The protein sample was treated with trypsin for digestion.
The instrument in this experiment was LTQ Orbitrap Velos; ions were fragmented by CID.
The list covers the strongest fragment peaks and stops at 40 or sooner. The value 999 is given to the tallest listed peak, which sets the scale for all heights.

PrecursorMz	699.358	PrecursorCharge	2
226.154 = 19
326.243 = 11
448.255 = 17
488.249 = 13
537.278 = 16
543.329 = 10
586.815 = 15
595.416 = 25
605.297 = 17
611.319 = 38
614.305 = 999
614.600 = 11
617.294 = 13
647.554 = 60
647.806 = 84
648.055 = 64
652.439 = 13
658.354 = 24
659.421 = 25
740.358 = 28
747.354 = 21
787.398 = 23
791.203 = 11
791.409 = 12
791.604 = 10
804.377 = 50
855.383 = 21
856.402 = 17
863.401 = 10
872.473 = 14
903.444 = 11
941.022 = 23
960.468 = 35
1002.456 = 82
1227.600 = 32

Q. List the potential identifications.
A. GIPKFDEYGPFK (confidence 99%)

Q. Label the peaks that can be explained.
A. 226.154 = internal-PK; 448.255 = y4; 488.249 = internal-PKFD; 543.329 = b5; 605.297 = y10-H2O++; 611.319 = y5; 614.305 = y10++; 617.294 = b11-H2O++; 658.354 = b6; 740.358 = y6; 787.398 = b7; 855.383 = y7; 1002.456 = y8; 1227.600 = y10

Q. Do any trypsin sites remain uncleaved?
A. Yes, 1; the enzyme did not cut after K4.

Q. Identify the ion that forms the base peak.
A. The signal at m/z 614.305 corresponds to y10++, namely the last 10 residues (PKFDEYGPFK), charge 2+.

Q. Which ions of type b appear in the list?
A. b5, b6 and b7.